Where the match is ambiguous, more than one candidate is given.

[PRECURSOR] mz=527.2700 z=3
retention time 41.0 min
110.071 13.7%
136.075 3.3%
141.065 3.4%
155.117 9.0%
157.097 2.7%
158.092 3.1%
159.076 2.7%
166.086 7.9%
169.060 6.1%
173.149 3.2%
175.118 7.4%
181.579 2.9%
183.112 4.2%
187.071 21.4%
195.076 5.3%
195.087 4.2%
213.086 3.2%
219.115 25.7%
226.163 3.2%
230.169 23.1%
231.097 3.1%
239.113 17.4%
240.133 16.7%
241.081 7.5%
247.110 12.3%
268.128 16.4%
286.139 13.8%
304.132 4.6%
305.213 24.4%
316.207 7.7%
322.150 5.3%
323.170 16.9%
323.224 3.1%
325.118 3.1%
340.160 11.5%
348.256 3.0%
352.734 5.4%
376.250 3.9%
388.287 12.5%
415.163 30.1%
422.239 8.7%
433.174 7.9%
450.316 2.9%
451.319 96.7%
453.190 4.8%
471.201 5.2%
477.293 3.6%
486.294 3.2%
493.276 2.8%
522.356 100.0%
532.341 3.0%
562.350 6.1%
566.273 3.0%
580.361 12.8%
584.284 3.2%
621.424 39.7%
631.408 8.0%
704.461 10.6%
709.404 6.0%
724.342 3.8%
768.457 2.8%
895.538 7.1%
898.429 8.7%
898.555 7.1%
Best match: THTMLGTEEEK(+304.21) (almost certain)
Modified residues: a TMTpro tag on K11 | Formula: C60[13C]7H111N15[15N]2O24S | Calculated monoisotopic mass: 1578.7884 Da | Error: -0.2 ppm | Matched intensity: 30% | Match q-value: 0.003 | Stretches of unproven order: T1-H2, G6-E8
Ion assignments:
110.071	immonium H
226.163	y(1)^2+
239.113	b(2)
305.213	cleaved tag
322.150	b(3)-H2O
340.160	b(3)
451.319	y(1)
453.190	b(4)-H2O
471.201	b(4)
562.350	y(2)-H2O
566.273	b(5)-H2O
580.361	y(2)
584.284	b(5)
709.404	y(3)
724.342	b(7)-H2O

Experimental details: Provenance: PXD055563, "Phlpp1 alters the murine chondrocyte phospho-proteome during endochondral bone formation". Taxon: Mus musculus. Experimental condition: material: chondrocytes; extract: total protein (unenriched); fraction: 03. Proteins were digested with trypsin. The mass spectrometer used for acquisition was Orbitrap Fusion Lumos.